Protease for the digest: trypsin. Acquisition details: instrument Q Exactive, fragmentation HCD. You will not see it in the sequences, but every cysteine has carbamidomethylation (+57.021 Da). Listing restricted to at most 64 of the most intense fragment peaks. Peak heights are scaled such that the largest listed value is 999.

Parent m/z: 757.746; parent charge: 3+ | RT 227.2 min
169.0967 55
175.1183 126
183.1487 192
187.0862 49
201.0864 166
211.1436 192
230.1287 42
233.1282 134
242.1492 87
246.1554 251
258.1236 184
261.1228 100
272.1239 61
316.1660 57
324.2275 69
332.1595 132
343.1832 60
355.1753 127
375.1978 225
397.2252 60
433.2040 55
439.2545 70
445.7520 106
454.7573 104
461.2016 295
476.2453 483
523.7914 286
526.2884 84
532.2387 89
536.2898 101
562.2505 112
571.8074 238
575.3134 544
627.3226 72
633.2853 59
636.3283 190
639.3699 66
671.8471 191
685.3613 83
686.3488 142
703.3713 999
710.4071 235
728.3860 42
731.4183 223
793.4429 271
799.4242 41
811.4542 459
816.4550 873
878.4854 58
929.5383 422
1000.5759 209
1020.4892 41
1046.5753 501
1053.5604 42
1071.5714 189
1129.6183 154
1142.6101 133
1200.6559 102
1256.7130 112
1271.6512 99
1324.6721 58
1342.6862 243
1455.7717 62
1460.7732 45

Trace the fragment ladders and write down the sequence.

Precursor neutral mass is 2270.216 Da (m/z 757.746, charge state 3+).

Beginning at water plus a proton (19.018), read the y ions from the C-terminus:
y1 175.1183: +156.1005 = R
y2 246.1554: +71.0371 = A
y3 375.1978: +129.0424 = E
y4 476.2453: +101.0475 = T
y5 575.3134: +99.0681 = V
y6 703.3713: +128.0579 = Q
y7 816.4550: +113.0837 = L/I
y8 929.5383: +113.0833 = L/I
y9 1000.5759: +71.0376 = A
y10 1129.6183: +129.0424 = E
y11 1200.6559: +71.0376 = A
y13 1460.7732: +260.1173 = tentatively L/I + M(+15.99), or P + Y, order unknown
Delta mass, final y ion to intact peptide (MH+): 810.45 = an unread stretch

b ladder, starting at 1.007 for a proton, read from the N-terminus:
b2 211.1436: +210.1363 = tentatively L/I + P, order unknown
b3 324.2275: +113.0839 = L/I
b4 439.2545: +115.0270 = maybe D
b5 526.2884: +87.0339 = S
b6 639.3699: +113.0815 = L/I
b7 710.4071: +71.0372 = A
b8 811.4542: +101.0471 = T
b10 1071.5714: +260.1172 = tentatively L/I + M(+15.99), or P + Y, order unknown
b11 1142.6101: +71.0387 = A
b12 1271.6512: +129.0411 = E
b13 1342.6862: +71.0350 = A
b14 1455.7717: +113.0855 = L/I

So far the sequence reads <gap 210.1363>L<gap 115.0270>SLAT<gap 260.1172>AEALLQVTEAR, with masses in place of the unread parts. Each L may be isoleucine.

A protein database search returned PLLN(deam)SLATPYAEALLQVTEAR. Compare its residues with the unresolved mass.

Gap 210.1363 -> PL (210.137)
Gap 115.0270 -> N(deam) (115.027)
Gap 260.1172 -> PY (260.116)
The whole peptide comes to 2270.216 Da, against 2270.216 measured.

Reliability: very high, 99%
Fragment matches: 175.1183 [y1] | 246.1554 [y2] | 375.1978 [y3] | 476.2453 [y4] | 575.3134 [y5] | 703.3713 [y6] | 816.4550 [y7] | 929.5383 [y8] | 1000.5759 [y9] | 1129.6183 [y10] | 1200.6559 [y11] | 1460.7732 [y13] | 211.1436 [b2] | 324.2275 [b3] | 439.2545 [b4] | 526.2884 [b5] | 639.3699 [b6] | 710.4071 [b7] | 811.4542 [b8] | 1071.5714 [b10] | 1142.6101 [b11] | 1271.6512 [b12] | 1342.6862 [b13] | 1455.7717 [b14] | 685.3613 [y6-H2O] | 686.3488 [y6-NH3] | 343.1832 [y6-H2O^2+] | 799.4242 [y7-NH3] | 793.4429 [b8-H2O] | 1053.5604 [b10-H2O] | 1324.6721 [b13-H2O] | 183.1487 [a2] | 201.0864 [AE internal] | 233.1282 [PY-CO internal] | 242.1492 [LQ internal] | 261.1228 [PY internal] | 272.1239 [AEA internal] | 332.1595 [PYA internal] | 433.2040 [ATPY internal] | 461.2016 [PYAE internal] | 532.2387 [PYAEA internal]